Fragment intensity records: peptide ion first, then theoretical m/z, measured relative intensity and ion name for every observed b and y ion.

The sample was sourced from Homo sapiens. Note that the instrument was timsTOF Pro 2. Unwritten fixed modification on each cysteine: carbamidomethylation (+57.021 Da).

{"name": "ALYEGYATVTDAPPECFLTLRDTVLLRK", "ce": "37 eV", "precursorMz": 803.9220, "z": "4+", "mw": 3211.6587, "peak_list": {"1255.584": [13, "b12"], "1184.547": [21, "b11"], "1172.638": [6, "y20(2+)"], "1123.104": [33, "y19(2+)"], "1072.580": [39, "y18(2+)"], "1069.520": [29, "b10"], "1015.067": [44, "y17(2+)"], "979.548": [100, "y16(2+)"], "968.472": [38, "b9"], "931.022": [91, "y15(2+)"], "882.495": [40, "y14(2+)"], "869.404": [26, "b8"], "844.525": [33, "y7"], "817.974": [61, "y13(2+)"], "768.356": [55, "b7"], "697.319": [60, "b6"], "607.883": [56, "y10(2+)"], "534.256": [26, "b5"], "477.234": [62, "b4"], "348.192": [41, "b3"]}}

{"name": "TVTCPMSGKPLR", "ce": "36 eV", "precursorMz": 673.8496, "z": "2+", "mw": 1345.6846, "peak_list": {"1172.580": [10, "b11"], "1146.576": [31, "y10"], "1045.528": [44, "y9"], "885.497": [100, "y8"], "788.445": [56, "y7"], "657.404": [43, "y6"], "570.372": [23, "y5"], "513.351": [24, "y4"], "462.202": [30, "b4"], "385.256": [39, "y3"], "302.171": [41, "b3"]}}

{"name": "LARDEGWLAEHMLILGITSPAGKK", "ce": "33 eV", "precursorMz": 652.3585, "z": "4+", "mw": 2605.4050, "peak_list": {"1278.623": [15, "b11"], "1141.564": [53, "b10"], "1084.672": [7, "y11"], "1012.521": [56, "b9"], "971.588": [41, "y10"], "960.014": [47, "b17(2+)"], "941.484": [32, "b8"], "903.472": [58, "b16(2+)"], "874.961": [41, "b15(2+)"], "858.504": [58, "y9"], "833.471": [88, "y16(2+)"], "828.400": [94, "b7"], "818.419": [65, "b14(2+)"], "801.483": [35, "y8"], "761.877": [54, "b13(2+)"], "705.335": [80, "b12(2+)"], "688.399": [58, "y7"], "642.321": [22, "b6"], "639.815": [96, "b11(2+)"], "587.351": [41, "y6"], "571.285": [12, "b10(2+)"], "506.764": [87, "b9(2+)"], "500.319": [100, "y5"], "486.298": [85, "y10(2+)"], "471.246": [53, "b8(2+)"], "403.266": [51, "y4"], "332.229": [66, "y3"], "250.663": [67, "y5(2+)"]}}

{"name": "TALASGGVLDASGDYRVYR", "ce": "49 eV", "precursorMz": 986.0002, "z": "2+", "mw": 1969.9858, "peak_list": {"1685.824": [51, "y16"], "1215.585": [56, "b14"], "1086.533": [100, "y9"], "885.468": [54, "b10"], "756.415": [49, "y5"]}}

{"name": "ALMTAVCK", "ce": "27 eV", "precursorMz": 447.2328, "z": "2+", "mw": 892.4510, "peak_list": {"822.421": [40, "y7"], "709.337": [100, "y6"], "578.297": [32, "y5"], "477.249": [42, "y4"], "406.212": [52, "y3"], "307.143": [68, "y2"]}}

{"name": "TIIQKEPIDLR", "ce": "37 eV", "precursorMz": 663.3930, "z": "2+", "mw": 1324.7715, "peak_list": {"1111.647": [51, "y9"], "1038.583": [23, "b9"], "998.563": [67, "y8"], "870.504": [18, "y7"], "742.409": [100, "y6"], "713.419": [55, "b6"], "613.367": [76, "y5"], "516.314": [48, "y4"], "456.282": [63, "b4"], "328.223": [10, "b3"], "288.203": [81, "y2"]}}

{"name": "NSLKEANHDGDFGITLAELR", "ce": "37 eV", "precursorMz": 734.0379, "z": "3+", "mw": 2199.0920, "peak_list": {"1599.740": [6, "b15"], "1443.723": [13, "y13"], "1385.608": [41, "b13"], "1328.587": [22, "b12"], "1306.664": [44, "y12"], "1191.637": [28, "y11"], "1134.615": [36, "y10"], "1019.588": [25, "y9"], "1013.497": [6, "b19(2+)"], "1000.016": [94, "y18(2+)"], "943.474": [58, "y17(2+)"], "894.443": [52, "b8"], "879.426": [65, "y16(2+)"], "872.520": [57, "y8"], "815.499": [30, "y7"], "800.374": [66, "b15(2+)"], "779.386": [47, "y14(2+)"], "757.384": [26, "b7"], "749.850": [31, "b14(2+)"], "722.365": [71, "y13(2+)"], "702.414": [81, "y6"], "693.308": [55, "b13(2+)"], "664.797": [57, "b12(2+)"], "643.341": [68, "b6"], "601.367": [44, "y5"], "591.263": [100, "b11(2+)"], "572.304": [38, "b5"], "505.239": [53, "b9(2+)"], "488.283": [58, "y4"], "443.261": [35, "b4"], "417.246": [34, "y3"], "315.166": [31, "b3"], "288.203": [41, "y2"], "202.082": [46, "b2"]}}

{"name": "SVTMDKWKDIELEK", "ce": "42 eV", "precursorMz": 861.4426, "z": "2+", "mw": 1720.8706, "peak_list": {"1575.772": [9, "b13"], "1303.689": [72, "y10"], "1204.603": [79, "b10"], "1091.519": [52, "b9"], "1060.567": [79, "y8"], "874.488": [74, "y7"], "848.397": [71, "b7"], "746.393": [53, "y6"], "662.318": [52, "b6"], "631.366": [44, "y5"], "534.223": [31, "b5"], "518.282": [100, "y4"], "389.239": [34, "y3"]}}

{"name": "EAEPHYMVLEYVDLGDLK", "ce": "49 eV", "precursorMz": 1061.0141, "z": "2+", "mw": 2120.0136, "peak_list": {"1394.724": [94, "y12"], "1362.604": [36, "b11"], "1199.540": [40, "b10"], "1164.615": [69, "y10"], "1070.498": [47, "b9"], "1051.531": [76, "y9"], "957.413": [35, "b8"], "922.488": [72, "y8"], "858.345": [48, "b7"], "759.425": [96, "y7"], "727.305": [53, "b6"], "660.356": [10, "y6"], "564.241": [100, "b5"], "545.329": [27, "y5"], "432.245": [25, "y4"]}}

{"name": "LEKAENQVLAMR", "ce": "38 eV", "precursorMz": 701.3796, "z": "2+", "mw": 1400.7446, "peak_list": {"1288.668": [14, "y11"], "1227.640": [15, "b11"], "1159.625": [3, "y10"], "1096.600": [14, "b10"], "1031.530": [100, "y9"], "1025.563": [11, "b9"], "960.493": [60, "y8"], "912.479": [17, "b8"], "831.451": [43, "y7"], "813.410": [29, "b7"], "717.408": [31, "y6"], "685.352": [19, "b6"], "589.349": [73, "y5"], "571.309": [28, "b5"], "490.281": [25, "y4"], "442.266": [31, "b4"], "377.197": [53, "y3"], "371.229": [48, "b3"], "306.159": [25, "y2"]}}

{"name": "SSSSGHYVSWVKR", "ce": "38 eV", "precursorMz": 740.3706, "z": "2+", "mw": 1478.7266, "peak_list": {"1074.584": [54, "y8"], "937.525": [11, "y7"], "805.348": [79, "b8"], "774.462": [69, "y6"], "706.279": [47, "b7"], "675.394": [31, "y5"], "588.362": [100, "y4"], "543.216": [86, "b6"]}}

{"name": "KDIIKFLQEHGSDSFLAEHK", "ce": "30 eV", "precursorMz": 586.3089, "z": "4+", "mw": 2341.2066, "peak_list": {"1030.028": [94, "b18(2+)"], "986.603": [34, "b8"], "965.507": [27, "b17(2+)"], "873.446": [100, "b15(2+)"], "872.918": [62, "y15(2+)"], "597.336": [56, "y5"], "517.251": [48, "y9(2+)"], "484.251": [74, "y4"], "470.297": [40, "b4"], "413.214": [40, "y3"], "284.172": [38, "y2"]}}

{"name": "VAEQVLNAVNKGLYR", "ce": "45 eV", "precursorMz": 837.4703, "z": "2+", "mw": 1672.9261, "peak_list": {"1503.828": [27, "y13"], "1374.785": [74, "y12"], "1246.727": [65, "y11"], "1223.674": [19, "b12"], "1147.658": [88, "y10"], "1038.558": [59, "b10"], "1034.574": [56, "y9"], "920.531": [64, "y8"], "849.494": [65, "y7"], "825.446": [70, "b8"], "754.409": [54, "b7"], "750.426": [91, "y6"], "640.366": [63, "b6"], "636.383": [100, "y5"], "527.282": [52, "b5"], "508.288": [49, "y4"], "451.266": [61, "y3"], "428.214": [100, "b4"], "300.155": [32, "b3"]}}

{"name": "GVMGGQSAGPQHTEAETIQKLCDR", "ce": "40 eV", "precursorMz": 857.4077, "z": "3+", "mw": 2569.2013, "peak_list": {"1537.670": [30, "b16"], "1337.590": [30, "b14"], "1208.548": [63, "b13"], "1207.563": [63, "y22(2+)"], "1198.552": [43, "b23(2+)"], "1162.589": [54, "y9"], "1142.043": [20, "y21(2+)"], "1113.532": [77, "y20(2+)"], "1085.021": [75, "y19(2+)"], "1020.992": [100, "y18(2+)"], "977.476": [59, "y17(2+)"], "941.957": [41, "y16(2+)"], "932.498": [37, "y7"], "913.447": [46, "y15(2+)"], "876.404": [48, "b18(2+)"], "819.862": [83, "b17(2+)"], "819.414": [41, "y6"], "769.339": [67, "b16(2+)"], "732.362": [88, "y12(2+)"], "691.356": [35, "y5"], "688.308": [77, "b8"], "681.838": [38, "y11(2+)"], "669.299": [33, "b14(2+)"], "617.271": [36, "b7"], "563.261": [34, "y4"], "530.239": [31, "b6"], "517.277": [79, "y8(2+)"], "450.177": [66, "y3"], "288.138": [28, "b3"]}}